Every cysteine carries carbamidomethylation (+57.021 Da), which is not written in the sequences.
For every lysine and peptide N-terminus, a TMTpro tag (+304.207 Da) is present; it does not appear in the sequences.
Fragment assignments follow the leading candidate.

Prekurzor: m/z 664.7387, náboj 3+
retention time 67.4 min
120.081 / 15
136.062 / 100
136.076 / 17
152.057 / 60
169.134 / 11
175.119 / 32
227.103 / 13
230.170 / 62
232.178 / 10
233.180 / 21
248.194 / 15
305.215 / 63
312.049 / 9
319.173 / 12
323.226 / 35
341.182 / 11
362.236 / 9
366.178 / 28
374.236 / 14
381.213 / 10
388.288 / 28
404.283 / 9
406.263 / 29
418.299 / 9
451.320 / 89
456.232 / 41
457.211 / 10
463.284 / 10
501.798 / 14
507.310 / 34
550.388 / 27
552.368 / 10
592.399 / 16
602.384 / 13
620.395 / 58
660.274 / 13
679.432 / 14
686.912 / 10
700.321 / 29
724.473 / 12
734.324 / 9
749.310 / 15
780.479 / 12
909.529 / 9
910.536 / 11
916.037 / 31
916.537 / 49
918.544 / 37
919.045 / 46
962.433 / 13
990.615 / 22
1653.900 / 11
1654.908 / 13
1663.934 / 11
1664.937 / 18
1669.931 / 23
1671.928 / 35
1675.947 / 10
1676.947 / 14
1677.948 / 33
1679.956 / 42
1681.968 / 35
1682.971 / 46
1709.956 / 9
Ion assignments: [(305.215, "cleaved tag"), (406.263, "b1"), (451.320, "y1"), (501.798, "b6^2"), (507.310, "b2"), (550.388, "y2"), (592.399, "a3"), (602.384, "b3-H2O"), (620.395, "b3"), (679.432, "y3"), (686.912, "y9^2"), (780.479, "y4"), (990.615, "y6")]
Sequences that fit:
#1 TTLPERPLTEVK, probability 99%
Modifications: only the fixed ones | Molecular formula: C77[13C]14H156N18[15N]4O26 | Theoretical neutral mass: 1991.1912 Da | Explained intensity: 25% | Bonds covered: 8 of 11 | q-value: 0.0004 | Protein: Serine/threonine-protein phosphatase 1 regulatory subunit 10 (Ppp1r10, Q80W00) | Residues: 168-179 | Precursor neutral mass: 1991.194 Da | Residues the ladder does not order: P4-R6, P7-L8

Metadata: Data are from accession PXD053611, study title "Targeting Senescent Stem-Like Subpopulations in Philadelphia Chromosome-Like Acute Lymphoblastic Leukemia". Source organism: Mus musculus. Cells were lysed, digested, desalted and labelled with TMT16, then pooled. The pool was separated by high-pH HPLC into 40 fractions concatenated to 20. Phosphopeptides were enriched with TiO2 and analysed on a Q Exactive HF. Protease used: trypsin. Tandem mass spectra were obtained on Q Exactive HF by means of HCD fragmentation.